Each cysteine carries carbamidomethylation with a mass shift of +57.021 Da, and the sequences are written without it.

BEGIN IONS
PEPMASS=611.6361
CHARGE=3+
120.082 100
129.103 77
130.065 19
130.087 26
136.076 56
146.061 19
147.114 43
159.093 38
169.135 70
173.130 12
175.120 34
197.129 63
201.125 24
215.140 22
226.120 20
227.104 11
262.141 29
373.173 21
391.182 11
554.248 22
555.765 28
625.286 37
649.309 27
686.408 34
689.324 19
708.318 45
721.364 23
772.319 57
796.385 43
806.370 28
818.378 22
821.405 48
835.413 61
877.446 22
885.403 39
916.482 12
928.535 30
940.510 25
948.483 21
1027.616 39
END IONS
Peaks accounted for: 147.114 y1 +K, 262.141 y2 +D, 391.182 y3 +E, 554.248 y4 +Y, 625.286 y5 +A, 772.319 y6 +M(+15.99), 885.403 y7 +L, 721.364 b7, 835.413 b8 +N, 948.483 b9 +L, 129.103 y1-H2O, 130.087 y1-NH3, 373.173 y3-H2O, 708.318 y6-CH4SO, 821.405 y7-CH4SO, 818.378 b8-NH3, 136.076 Imm-Y
First choice: LGHEGLNNLLM(+15.99)AYEDK
ID confidence: confident, 99%
Modifications: oxidation on M11 | Elemental formula: C79H125N21O27S | Calculated mass: 1831.8774 Da | Intensity explained: 46% | Bond coverage: 9 of 15 | Precursor neutral mass: 1831.886 Da | Stretches of unproven order: L1-N7

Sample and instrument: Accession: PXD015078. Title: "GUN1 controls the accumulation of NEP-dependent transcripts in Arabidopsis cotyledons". The material is from Arabidopsis thaliana. Soluble proteins from ground 6 DAS seedlings in HEPES buffer, short SDS-PAGE, in-gel trypsin digestion; nanoLC on a 40 cm C18 column, 60 min gradient, Q Exactive HF DDA (top 30). Sample details: strain: Col-0; genotype: wild type; material: seedlings (cotyledons); treatment: none (no lincomycin); time: 6 days after sowing; extract: soluble protein fraction. Digestion: trypsin.